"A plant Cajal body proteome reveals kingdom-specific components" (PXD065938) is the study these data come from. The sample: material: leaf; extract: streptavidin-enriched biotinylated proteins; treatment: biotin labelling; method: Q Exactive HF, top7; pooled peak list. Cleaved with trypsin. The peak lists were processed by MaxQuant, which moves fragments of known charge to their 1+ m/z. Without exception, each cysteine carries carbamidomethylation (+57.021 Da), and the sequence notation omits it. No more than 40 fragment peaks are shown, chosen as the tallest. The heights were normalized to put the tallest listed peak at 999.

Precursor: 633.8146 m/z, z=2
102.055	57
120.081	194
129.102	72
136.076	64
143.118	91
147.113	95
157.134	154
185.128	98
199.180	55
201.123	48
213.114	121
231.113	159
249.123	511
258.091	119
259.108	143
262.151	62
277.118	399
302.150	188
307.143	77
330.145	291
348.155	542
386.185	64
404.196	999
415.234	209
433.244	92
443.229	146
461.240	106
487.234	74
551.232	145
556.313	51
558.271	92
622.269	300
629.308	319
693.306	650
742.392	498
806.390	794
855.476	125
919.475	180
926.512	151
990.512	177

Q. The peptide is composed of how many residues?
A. Number of residues: 11.

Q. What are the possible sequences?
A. {"EFAILAAM[Oxidation]PCK": "secure, 99%"}

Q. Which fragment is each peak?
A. {"a1": 102.055, "immonium F": 120.081, "y1-H2O": 129.102, "y1": 147.113, "int. AI-CO": 157.134, "int. AI": 185.128, "a2": 249.123, "int. PC": 258.091, "b2-H2O": 259.108, "b2": 277.118, "y2": 307.143, "b3-H2O": 330.145, "b3": 348.155, "y3-H2O": 386.185, "y3": 404.196, "a4": 433.244, "b4-H2O": 443.229, "b4": 461.240, "y4-CH4SO": 487.234, "y4": 551.232, "b5-H2O": 556.313, "y5-CH4SO": 558.271, "y5": 622.269, "y6-CH4SO": 629.308, "y6": 693.306, "y7-CH4SO": 742.392, "y7": 806.390, "y8-CH4SO": 855.476, "y8": 919.475, "y9-CH4SO": 926.512, "y9": 990.512}

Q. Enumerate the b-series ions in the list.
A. b2, b3 and b4.

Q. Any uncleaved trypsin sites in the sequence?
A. No missed cleavages.